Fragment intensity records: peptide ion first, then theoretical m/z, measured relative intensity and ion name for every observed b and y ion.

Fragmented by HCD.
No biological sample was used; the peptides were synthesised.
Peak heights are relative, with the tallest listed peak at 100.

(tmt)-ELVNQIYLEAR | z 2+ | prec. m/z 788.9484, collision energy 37
246.156 [100](y2) 359.213 [94](b1)
813.467 [86](b5) 472.297 [72](b2)
926.551 [57](b6) 175.119 [56](y1)
571.365 [54](b3) 1218.684 [51](y10)
1006.532 [44](y8) 1105.600 [38](y9)
1089.614 [35](b7) 685.408 [30](b4)
651.346 [20](y5) 1331.741 [19](b9)
764.430 [15](y6) 1202.698 [15](b8)
892.489 [14](y7) 1402.778 [14](b10)
488.283 [9](y4) 375.199 [8](y3)

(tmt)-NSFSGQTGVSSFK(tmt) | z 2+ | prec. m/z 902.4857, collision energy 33
376.276 [100](y1) 697.408 [67](y4)
344.213 [59](b1) 431.245 [52](b2)
850.426 [49](b6) 853.498 [42](y6)
578.314 [39](b3) 610.376 [38](y3)
954.546 [38](y7) 523.344 [36](y2)
665.346 [36](b4) 1008.495 [26](b8)
951.473 [23](b7) 1107.563 [23](b9)
1139.626 [23](y9) 722.367 [22](b5)
1226.658 [22](y10) 796.477 [13](y5)
1082.604 [12](y8) 1194.595 [6](b10)
1373.726 [6](y11) 1428.696 [6](b12)
1460.758 [6](y12)

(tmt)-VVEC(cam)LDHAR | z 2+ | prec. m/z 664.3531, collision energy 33
383.215 [100](y3) 945.491 [76](b6)
175.119 [29](y1) 999.468 [25](y8)
329.239 [20](b1) 541.779 [16](b7^2+)
428.307 [12](b2) 557.350 [11](b3)
577.297 [11](b8^2+) 1153.587 [11](b8)
900.399 [9](y7) 771.357 [8](y6)
1082.550 [8](b7) 717.380 [7](b4)
246.156 [4](y2) 830.464 [3](b5)
611.326 [2](y5)

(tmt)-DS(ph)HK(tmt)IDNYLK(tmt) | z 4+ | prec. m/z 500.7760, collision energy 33
376.276 [100](y1) 489.360 [62](y2)
450.227 [41](b7^3+) 412.213 [27](b6^3+)
503.760 [21](b4^2+) 674.837 [19](b7^2+)
336.176 [16](b4^3+) 504.581 [13](b8^3+)
325.131 [11](b3^2+) 652.423 [9](y3)
345.197 [8](b1) 373.870 [7](b5^3+)
617.815 [7](b6^2+) 756.368 [7](b8^2+)
766.466 [7](y4) 560.302 [6](b5^2+)
881.493 [6](y5) 245.184 [3](y2^2+)
512.195 [1](b2) 676.421 [1](y7^2+)

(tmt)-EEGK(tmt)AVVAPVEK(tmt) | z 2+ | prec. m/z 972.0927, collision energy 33
701.440 [100](y4) 376.276 [70](y1)
772.477 [59](y5) 1171.709 [49](b7)
1242.746 [47](b8) 973.572 [41](b5)
728.469 [39](y10^2+) 1072.640 [37](b6)
871.545 [35](y6) 792.990 [33](y11^2+)
902.535 [30](b4) 505.318 [28](y2)
488.255 [22](b2) 970.613 [18](y7)
1041.651 [17](y8) 621.877 [16](b8^2+)
359.213 [15](b1) 784.458 [11](b11^2+)
1567.910 [10](b11) 586.358 [9](b7^2+)
699.958 [7](y9^2+) 719.937 [7](b10^2+)
1455.930 [7](y10) 536.824 [5](b6^2+)
1438.867 [5](b10) 545.277 [4](b3)

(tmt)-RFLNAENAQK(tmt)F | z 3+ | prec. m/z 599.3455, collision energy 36
537.798 [100](b7^2+) 523.344 [90](y2)
480.777 [81](b6^2+) 722.440 [59](y4)
651.403 [55](y3) 836.483 [52](y5)
573.317 [35](b8^2+) 380.737 [34](b4^2+)
637.346 [34](b9^2+) 960.546 [31](b6)
760.467 [25](b4) 1074.589 [24](b7)
416.256 [20](b5^2+) 831.504 [18](b5)
166.086 [15](y1) 1145.626 [15](b8)
965.525 [14](y6) 1273.685 [12](b9)
386.271 [10](b1) 193.639 [7](b1^2+)
533.340 [7](b2) 1036.562 [6](y7)
267.173 [5](b2^2+)

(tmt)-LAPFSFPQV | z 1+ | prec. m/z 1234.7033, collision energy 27
892.513 [100](b6) 414.291 [34](b2)
745.445 [32](b5) 821.419 [23](y7)
343.198 [21](y3) 658.413 [17](b4)
1117.624 [11](b8) 343.254 [8](b1)
490.266 [3](y4) 511.344 [3](b3)

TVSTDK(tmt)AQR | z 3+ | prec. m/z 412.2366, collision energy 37
517.793 [100](y7^2+) 175.119 [39](y1)
366.240 [37](y4^2+) 374.215 [13](y3)
201.123 [12](b2) 474.277 [10](y6^2+)
423.753 [9](y5^2+) 567.327 [5](y8^2+)
303.178 [4](y2)

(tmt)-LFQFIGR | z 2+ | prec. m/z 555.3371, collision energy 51
343.254 [100](b1) 490.323 [96](b2)
175.119 [73](y1) 618.381 [65](b3)
232.140 [22](y2) 345.224 [11](y3)
492.293 [10](y4) 767.420 [7](y6)
620.352 [5](y5) 765.450 [4](b4)